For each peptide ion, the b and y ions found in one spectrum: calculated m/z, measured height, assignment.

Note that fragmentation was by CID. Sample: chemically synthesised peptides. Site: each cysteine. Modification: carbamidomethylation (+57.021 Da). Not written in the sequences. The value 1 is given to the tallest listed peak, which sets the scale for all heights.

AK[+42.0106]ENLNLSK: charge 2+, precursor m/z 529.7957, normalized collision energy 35
(912.479 0.12) (b8)
(825.446 0.07) (b7)
(817.441 1.00) (y7)
(712.362 0.12) (b6)
(688.399 0.19) (y6)
(598.320 0.07) (b5)
(574.356 0.04) (y5)
(494.277 0.12) (y8(2+))
(485.235 0.02) (b4)
(461.272 0.09) (y4)
(413.227 0.31) (b7(2+))
(409.224 0.68) (y7(2+))
(371.193 0.08) (b3)
(347.229 0.25) (y3)
(299.663 0.03) (b5(2+))
(243.121 0.29) (b4(2+))
(242.150 0.22) (b2)
(234.145 0.08) (y2)

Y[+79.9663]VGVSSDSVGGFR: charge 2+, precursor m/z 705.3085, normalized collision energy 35
(1235.498 0.03) (b12)
(1088.430 0.01) (b11)
(1067.512 0.51) (y11)
(1031.408 0.03) (b10)
(1010.490 0.06) (y10)
(974.387 0.09) (b9)
(911.422 1.00) (y9)
(875.318 0.05) (b8)
(824.390 0.16) (y8)
(788.286 0.04) (b7)
(737.358 0.07) (y7)
(673.259 0.02) (b6)
(622.331 0.08) (y6)
(586.227 0.04) (b5)
(583.794 0.03) (y12(2+))
(535.299 0.05) (y5)
(534.259 0.06) (y11(2+))
(499.195 0.22) (b4)
(436.230 0.22) (y4)
(400.127 0.21) (b3)
(379.209 0.04) (y3)
(343.105 0.18) (b2)
(322.187 0.01) (y2)

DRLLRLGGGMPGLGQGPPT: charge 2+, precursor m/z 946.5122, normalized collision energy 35
(1620.889 0.02) (y17)
(1507.805 0.01) (y16)
(1394.721 0.02) (y15)
(1238.620 0.01) (y14)
(1125.536 0.01) (y13)
(1069.594 0.04) (b10)
(1011.493 0.01) (y11)
(954.471 0.01) (y10)
(938.553 0.07) (b9)
(888.999 1.00) (y18(2+))
(886.983 0.06) (b18(2+))
(881.532 0.01) (b8)
(838.457 0.10) (b17(2+))
(824.510 0.10) (b7)
(823.431 0.22) (y9)
(789.930 0.09) (b16(2+))
(767.489 0.02) (b6)
(761.420 0.08) (b15(2+))
(697.390 0.03) (b14(2+))
(669.357 0.02) (y7)
(668.880 0.01) (b13(2+))
(654.405 0.03) (b5)
(612.338 0.03) (b12(2+))
(556.273 0.01) (y6)
(371.193 0.02) (y4)
(314.171 0.05) (y3)

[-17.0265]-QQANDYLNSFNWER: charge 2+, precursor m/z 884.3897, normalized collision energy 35
(1593.661 0.11) (b13)
(1464.618 0.21) (b12)
(1457.644 0.02) (y11)
(1343.601 0.09) (y10)
(1278.539 0.28) (b11)
(1228.575 0.15) (y9)
(1164.496 0.06) (b10)
(1065.511 0.68) (y8)
(1017.427 0.32) (b9)
(952.427 1.00) (y7)
(930.395 0.17) (b8)
(838.384 0.94) (y6)
(828.874 0.15) (y13(2+))
(816.352 0.77) (b7)
(764.844 0.17) (y12(2+))
(751.352 0.43) (y5)
(729.326 0.15) (y11(2+))
(703.268 0.89) (b6)
(672.304 0.36) (y10(2+))
(614.791 0.06) (y9(2+))
(604.284 0.57) (y4)
(540.205 1.00) (b5)
(533.259 0.04) (y8(2+))
(490.241 0.34) (y3)
(425.178 0.23) (b4)
(311.135 0.06) (b3)
(304.162 0.13) (y2)

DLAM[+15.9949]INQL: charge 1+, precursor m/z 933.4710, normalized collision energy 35
(802.376 1.00) (b7)
(705.360 0.17) (y6)
(674.318 0.22) (b6)
(634.323 0.20) (y5)
(560.275 0.40) (b5)
(487.287 0.08) (y4)
(447.191 0.28) (b4)
(374.203 0.05) (y3)
(300.155 0.03) (b3)

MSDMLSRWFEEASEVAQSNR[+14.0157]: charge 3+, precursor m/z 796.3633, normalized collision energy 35
(1699.709 0.01) (b14)
(1483.634 0.08) (b12)
(1412.597 0.03) (b11)
(1283.555 0.03) (b10)
(1233.571 0.01) (y11)
(1154.512 0.04) (b9)
(1104.528 0.03) (y10)
(1099.978 0.07) (b19(2+))
(1085.005 0.02) (y18(2+))
(1042.956 0.55) (b18(2+))
(1007.444 0.04) (b8)
(999.440 0.55) (b17(2+))
(975.485 0.02) (y9)
(961.971 0.01) (y16(2+))
(935.411 0.85) (b16(2+))
(905.429 0.12) (y15(2+))
(904.448 0.17) (y8)
(899.892 1.00) (b15(2+))
(861.913 0.02) (y14(2+))
(850.358 0.54) (b14(2+))
(821.364 0.03) (b7)
(817.416 0.15) (y7)
(785.837 0.25) (b13(2+))
(742.321 0.32) (b12(2+))
(706.802 0.22) (b11(2+))
(690.823 0.04) (y12(2+))
(688.374 0.44) (y6)
(665.263 0.03) (b6)
(642.281 0.06) (b10(2+))
(617.289 0.03) (y11(2+))
(589.305 0.83) (y5)
(578.231 0.06) (b5)
(552.768 0.03) (y10(2+))
(518.268 0.64) (y4)
(504.225 0.01) (b8(2+))
(452.728 0.03) (y8(2+))
(409.212 0.01) (y7(2+))
(390.210 0.29) (y3)
(344.690 0.02) (y6(2+))
(303.178 0.12) (y2)

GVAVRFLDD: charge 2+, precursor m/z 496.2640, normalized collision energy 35
(858.483 0.20) (b8)
(835.431 0.78) (y7)
(764.394 0.25) (y6)
(743.456 1.00) (b7)
(665.325 0.36) (y5)
(630.372 0.09) (b6)
(509.224 0.13) (y4)
(483.304 0.22) (b5)
(467.753 0.94) (y8(2+))
(429.745 0.66) (b8(2+))
(418.219 0.48) (y7(2+))
(372.232 0.07) (b7(2+))
(362.156 0.06) (y3)
(327.203 0.11) (b4)
(249.072 0.47) (y2)
(228.134 0.14) (b3)
(157.097 0.12) (b2)

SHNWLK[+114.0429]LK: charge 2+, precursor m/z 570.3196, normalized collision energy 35
(993.526 0.17) (b7)
(915.541 1.00) (y6)
(880.442 0.12) (b6)
(801.498 0.44) (y5)
(638.305 0.14) (b5)
(615.419 0.26) (y4)
(526.804 0.29) (y7(2+))
(525.220 0.13) (b4)
(502.335 0.23) (y3)
(497.267 0.08) (b7(2+))
(440.725 0.02) (b6(2+))
(339.141 0.15) (b3)
(260.197 0.08) (y2)
(225.098 0.54) (b2)

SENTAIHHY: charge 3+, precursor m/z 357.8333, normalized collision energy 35
(640.320 0.04) (y5)
(569.283 0.07) (y4)
(503.210 0.03) (b5)
(492.730 0.11) (y8(2+))
(456.199 0.07) (y3)
(445.709 0.06) (b8(2+))
(432.173 0.04) (b4)
(428.209 1.00) (y7(2+))
(371.188 0.05) (y6(2+))
(320.664 0.01) (y5(2+))
(319.140 0.01) (y2)
(285.145 0.02) (y4(2+))
(228.603 0.01) (y3(2+))
(217.082 0.19) (b2)
(182.081 0.03) (y1)

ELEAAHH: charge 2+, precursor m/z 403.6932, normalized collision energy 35
(677.337 0.01) (y6)
(651.310 0.17) (b6)
(564.253 1.00) (y5)
(514.251 0.04) (b5)
(443.214 0.04) (b4)
(435.210 1.00) (y4)
(372.177 0.18) (b3)
(364.173 0.73) (y3)
(339.172 0.15) (y6(2+))
(326.158 0.19) (b6(2+))
(293.136 0.24) (y2)
(282.630 0.25) (y5(2+))
(243.134 0.36) (b2)
(218.109 0.04) (y4(2+))
(156.077 0.36) (y1)

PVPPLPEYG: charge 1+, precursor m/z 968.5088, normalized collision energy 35
(893.477 0.05) (b8)
(772.388 1.00) (y7)
(730.413 0.02) (b7)
(504.318 0.04) (b5)
(465.198 0.01) (y4)

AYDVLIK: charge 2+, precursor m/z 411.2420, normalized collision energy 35
(750.440 0.07) (y6)
(675.371 0.05) (b6)
(587.376 1.00) (y5)
(562.287 0.05) (b5)
(472.349 0.07) (y4)
(449.203 0.02) (b4)
(375.723 0.03) (y6(2+))
(373.281 0.05) (y3)
(350.135 0.06) (b3)
(260.197 0.05) (y2)
(235.108 0.27) (b2)
(147.113 0.03) (y1)

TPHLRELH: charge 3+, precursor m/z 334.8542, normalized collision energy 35
(554.305 0.01) (y4)
(451.254 0.28) (y7(2+))
(449.251 0.02) (b4)
(424.243 0.04) (b7(2+))
(402.727 0.78) (y6(2+))
(398.203 0.03) (y3)
(367.701 0.04) (b6(2+))
(334.198 0.02) (y5(2+))
(303.180 0.04) (b5(2+))
(277.656 0.23) (y4(2+))
(269.161 1.00) (y2)
(199.108 0.17) (b2)
(156.077 0.06) (y1)

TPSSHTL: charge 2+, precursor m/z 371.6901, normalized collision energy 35
(641.325 0.09) (y6)
(611.278 0.06) (b6)
(544.273 0.53) (y5)
(510.231 0.07) (b5)
(457.241 0.04) (y4)
(321.166 1.00) (y6(2+))
(306.143 0.21) (b6(2+))
(286.140 0.04) (b3)
(272.640 0.02) (y5(2+))
(255.619 0.02) (b5(2+))
(233.150 0.14) (y2)
(229.124 0.02) (y4(2+))
(199.108 0.32) (b2)
(132.102 0.03) (y1)